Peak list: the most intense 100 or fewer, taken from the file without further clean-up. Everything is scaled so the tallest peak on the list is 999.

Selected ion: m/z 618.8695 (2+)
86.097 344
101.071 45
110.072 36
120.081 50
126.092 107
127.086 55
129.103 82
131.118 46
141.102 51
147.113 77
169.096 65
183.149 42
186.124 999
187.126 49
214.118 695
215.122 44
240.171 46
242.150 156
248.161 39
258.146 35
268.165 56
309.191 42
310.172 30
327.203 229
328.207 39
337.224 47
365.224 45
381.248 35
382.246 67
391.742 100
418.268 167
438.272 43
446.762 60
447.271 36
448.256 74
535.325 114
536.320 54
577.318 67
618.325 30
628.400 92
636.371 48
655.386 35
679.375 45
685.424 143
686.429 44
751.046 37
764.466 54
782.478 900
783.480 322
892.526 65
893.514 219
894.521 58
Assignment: NVIQPGPIK[Acetyl]TK
Confidence: very high
Modifications: acetylation on K9 | Theoretical neutral mass: 1235.7238 Da | Error: +0.5 ppm | Matched intensity: 85% | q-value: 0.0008 | Protein's organism: Homo sapiens | Measured neutral mass: 1235.724 Da | Residues the ladder does not order: N1-V2, P7-I8
Assignments:
- y1 +K, 147.113
- y2 +T, 248.161
- y3 +K[Acetyl], 418.268
- y5 +PI, 628.400
- y6 +G, 685.424
- y7 +P, 782.478
- y7(2+), 391.742
- b2 +NV, 214.118
- b3 +I, 327.203
- y1-H2O, 129.103
- y7-H2O, 764.466
- y8-H2O, 892.526
- y8-NH3, 893.514
- y8-H2O(2+), 446.762
- b3-H2O, 309.191
- a2, 186.124
- int IQ, 242.150
- int GPI, 268.165
- int PIK[Acetyl], 381.248
- int VIQP, 438.272
- int PGPIK[Acetyl], 535.325
- int PGPIK[Acetyl]T, 636.371
- imm L/I, 86.097
- imm Q, 101.071
- imm K(ac)-NH3, 126.092
- a2 13C, 187.126
- b2 13C, 215.122
- b3 13C, 328.207
- y6 13C, 686.429
- y7 13C, 783.480
- y8-NH3 13C, 894.521

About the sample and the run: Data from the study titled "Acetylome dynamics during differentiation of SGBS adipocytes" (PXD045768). This sample is of Homo sapiens origin. For digestion, trypsin was used. MS used: Q Exactive HF.